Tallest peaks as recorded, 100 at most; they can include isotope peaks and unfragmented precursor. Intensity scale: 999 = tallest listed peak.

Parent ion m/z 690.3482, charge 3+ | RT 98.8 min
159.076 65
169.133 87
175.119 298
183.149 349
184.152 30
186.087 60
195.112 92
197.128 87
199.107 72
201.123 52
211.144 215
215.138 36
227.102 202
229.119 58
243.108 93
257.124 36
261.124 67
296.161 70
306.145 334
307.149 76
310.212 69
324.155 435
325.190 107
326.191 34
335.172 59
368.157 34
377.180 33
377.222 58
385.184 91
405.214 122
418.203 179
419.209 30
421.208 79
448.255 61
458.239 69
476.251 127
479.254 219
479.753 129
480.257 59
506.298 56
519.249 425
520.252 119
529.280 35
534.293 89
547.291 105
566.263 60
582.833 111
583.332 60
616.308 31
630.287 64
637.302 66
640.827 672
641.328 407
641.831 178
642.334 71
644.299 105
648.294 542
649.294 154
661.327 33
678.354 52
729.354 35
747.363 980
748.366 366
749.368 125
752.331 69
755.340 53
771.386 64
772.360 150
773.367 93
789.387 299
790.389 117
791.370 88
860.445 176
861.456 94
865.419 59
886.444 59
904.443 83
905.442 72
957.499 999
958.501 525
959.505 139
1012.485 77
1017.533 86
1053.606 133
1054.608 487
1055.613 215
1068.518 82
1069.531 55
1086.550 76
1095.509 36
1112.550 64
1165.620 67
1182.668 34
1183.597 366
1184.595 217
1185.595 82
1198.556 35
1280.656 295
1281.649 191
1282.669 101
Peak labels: 159.076 = b2, 175.119 = y1, 183.149 = internal-PI-CO, 184.152 = internal-PI-CO 13C, 186.087 = internal-AN, 195.112 = internal-PP, 199.107 = internal-PE-CO, 201.123 = internal-VE-CO, 211.144 = internal-PI, 227.102 = internal-PE, 229.119 = internal-VE, 243.108 = internal-NQ, 257.124 = internal-AAN, 306.145 = b3, 307.149 = b3 13C, 310.212 = internal-PIV, 324.155 = internal-PPE, 385.184 = internal-AANQ, 405.214 = b4, 418.203 = y4, 419.209 = y4 13C, 421.208 = internal-PPEP, 448.255 = a5, 458.239 = b5-H2O, 476.251 = b5, 479.254 = y9++, 479.753 = y9++ 13C, 480.257 = y9++ 13C2, 519.249 = y5, 520.252 = y5 13C, 529.280 = b6-H2O, 534.293 = internal-PPEPI, 547.291 = b6, 630.287 = y6-H2O, 640.827 = y12++, 641.328 = y12++ 13C, 641.831 = y12++ 13C2, 642.334 = y12++ 13C3, 644.299 = b7-NH3, 648.294 = y6, 649.294 = y6 13C, 661.327 = b7, 729.354 = y7-H2O, 747.363 = y7, 748.366 = y7 13C, 749.368 = y7 13C2, 771.386 = b8-H2O, 772.360 = b8-NH3, 773.367 = b8-NH3 13C, 789.387 = b8, 790.389 = b8 13C, 860.445 = y8, 861.456 = y8 13C, 886.444 = b9, 957.499 = y9, 958.501 = y9 13C, 959.505 = y9 13C2, 1086.550 = y10, 1095.509 = b11-NH3, 1183.597 = y11, 1184.595 = y11 13C, 1185.595 = y11 13C2, 1280.656 = y12, 1281.649 = y12 13C
Sequences that fit:
1. TGFVAANQPPEPIVETGADR | 99%
Molecular formula: C90H141N25O31; Monoisotopic mass: 2068.0225 Da; Mass error: +0.1 ppm; From protein: Translation initiation factor IF-2 (infB, Q6MMS6); Position in protein: 292-311; Neutral mass: 2068.023 Da; Stretches of unproven order: T1-G2, G17-D19

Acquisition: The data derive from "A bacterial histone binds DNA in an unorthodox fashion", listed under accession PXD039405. Recorded for this sample: organism: Bdellovibrio bacteriovorus; material: cells; extract: whole cell extract; method: Q Exactive, HCD, 120 min gradient. Digested with trypsin. Which fragmentation method? HCD.